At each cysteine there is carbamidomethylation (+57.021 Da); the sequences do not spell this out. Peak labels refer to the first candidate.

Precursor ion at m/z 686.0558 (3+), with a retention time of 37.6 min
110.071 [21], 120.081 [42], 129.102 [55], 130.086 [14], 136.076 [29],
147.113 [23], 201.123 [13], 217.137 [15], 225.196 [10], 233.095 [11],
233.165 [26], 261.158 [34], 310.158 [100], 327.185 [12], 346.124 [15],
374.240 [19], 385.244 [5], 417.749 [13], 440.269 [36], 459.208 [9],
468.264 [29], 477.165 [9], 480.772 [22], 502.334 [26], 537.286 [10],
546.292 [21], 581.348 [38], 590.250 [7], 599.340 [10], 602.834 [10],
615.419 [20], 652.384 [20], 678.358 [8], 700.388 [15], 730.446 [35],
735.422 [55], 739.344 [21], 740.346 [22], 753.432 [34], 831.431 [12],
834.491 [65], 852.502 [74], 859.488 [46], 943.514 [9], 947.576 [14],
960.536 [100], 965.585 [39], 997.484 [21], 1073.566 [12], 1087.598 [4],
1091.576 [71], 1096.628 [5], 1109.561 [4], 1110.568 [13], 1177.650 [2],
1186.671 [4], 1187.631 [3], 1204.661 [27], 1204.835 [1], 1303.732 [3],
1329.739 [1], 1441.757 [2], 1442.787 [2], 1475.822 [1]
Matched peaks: none made
Interpretation: no confident match
Precursor neutral mass: 2055.146 Da

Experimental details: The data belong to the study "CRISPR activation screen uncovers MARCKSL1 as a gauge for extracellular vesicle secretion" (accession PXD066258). The sample was sourced from Homo sapiens. Proteolysis: trypsin. Peptides were fragmented with HCD.